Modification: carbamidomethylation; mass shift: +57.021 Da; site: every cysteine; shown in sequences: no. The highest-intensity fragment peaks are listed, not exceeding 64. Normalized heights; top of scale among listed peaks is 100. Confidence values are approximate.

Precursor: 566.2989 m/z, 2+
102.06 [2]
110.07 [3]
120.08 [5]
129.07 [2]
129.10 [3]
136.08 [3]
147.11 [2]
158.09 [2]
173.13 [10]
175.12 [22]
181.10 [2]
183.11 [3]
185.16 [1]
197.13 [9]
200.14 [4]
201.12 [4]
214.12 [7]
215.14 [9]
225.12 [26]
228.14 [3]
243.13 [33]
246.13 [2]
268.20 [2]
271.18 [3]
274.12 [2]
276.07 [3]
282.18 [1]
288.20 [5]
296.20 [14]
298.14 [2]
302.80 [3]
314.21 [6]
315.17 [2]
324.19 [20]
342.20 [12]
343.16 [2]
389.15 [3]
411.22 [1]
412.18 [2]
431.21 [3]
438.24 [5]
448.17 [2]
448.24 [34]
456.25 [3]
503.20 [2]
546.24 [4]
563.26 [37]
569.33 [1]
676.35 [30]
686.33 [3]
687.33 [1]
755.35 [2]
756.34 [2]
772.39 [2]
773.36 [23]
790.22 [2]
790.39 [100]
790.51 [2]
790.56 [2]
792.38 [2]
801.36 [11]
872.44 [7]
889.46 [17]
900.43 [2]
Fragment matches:
y(1) +R: 175.12
y(2) +I: 288.20
y(3) +C: 448.24
y(4) +D: 563.26
y(5) +L: 676.35
y(6) +N: 790.39
y(7) +V: 889.46
b(2) +[Formyl]-LT: 243.13
b(3) +V: 342.20
b(4) +N: 456.25
b(5) +L: 569.33
y(1)-NH3: 158.09
y(2)-NH3: 271.18
y(3)-NH3: 431.21
y(4)-NH3: 546.24
y(6)-NH3: 773.36
y(7)-NH3: 872.44
b(2)-H2O: 225.12
b(3)-H2O: 324.19
b(4)-H2O: 438.24
a(2): 215.14
a(3): 314.21
int. TV-CO: 173.13
int. TV-H2O: 183.11
int. NL-CO: 200.14
int. TV: 201.12
int. VN: 214.12
int. NL: 228.14
int. CI-CO: 246.13
int. CI: 274.12
int. DC: 276.07
int. TVN: 315.17
int. NLD: 343.16
int. LDC: 389.15
int. NLDC: 503.20
Leading candidate: [Formyl]-LTVNLDCIR
Confidence: 0.85
Not ruled out: none of these [0.15]
Precursor mass error: +6.9 ppm | Intensity explained: 83% | Backbone bonds with an ion: 7 of 8 | Observed mass: 1130.583 Da | Residues whose order the peaks leave open: L1-T2

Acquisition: Species in the dataset: Mus musculus and Rattus norvegicus. Protease used: trypsin. Precursors were fragmented using HCD.